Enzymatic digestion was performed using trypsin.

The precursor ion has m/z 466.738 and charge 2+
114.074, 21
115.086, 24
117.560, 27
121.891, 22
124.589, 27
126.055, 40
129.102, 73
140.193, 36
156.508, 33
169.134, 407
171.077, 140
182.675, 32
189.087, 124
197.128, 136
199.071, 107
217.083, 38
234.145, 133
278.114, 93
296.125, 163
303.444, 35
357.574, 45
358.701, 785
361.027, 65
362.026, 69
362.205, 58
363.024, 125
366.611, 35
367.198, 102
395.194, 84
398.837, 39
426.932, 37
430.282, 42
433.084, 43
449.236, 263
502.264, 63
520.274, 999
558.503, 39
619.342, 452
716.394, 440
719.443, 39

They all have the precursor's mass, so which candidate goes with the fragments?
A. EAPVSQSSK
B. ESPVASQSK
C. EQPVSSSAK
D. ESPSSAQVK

The answer is B.

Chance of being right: 99%
Peak assignments:
mz,ion
129.102,y1-H2O
169.134,internal-PV-CO
189.087,a2
197.128,internal-PV
199.071,b2-H2O
217.083,b2
234.145,y2
296.125,b3-H2O
358.701,y7^2+
362.205,y3
395.194,b4-H2O
449.236,y4
502.264,y5-H2O
520.274,y5
619.342,y6
716.394,y7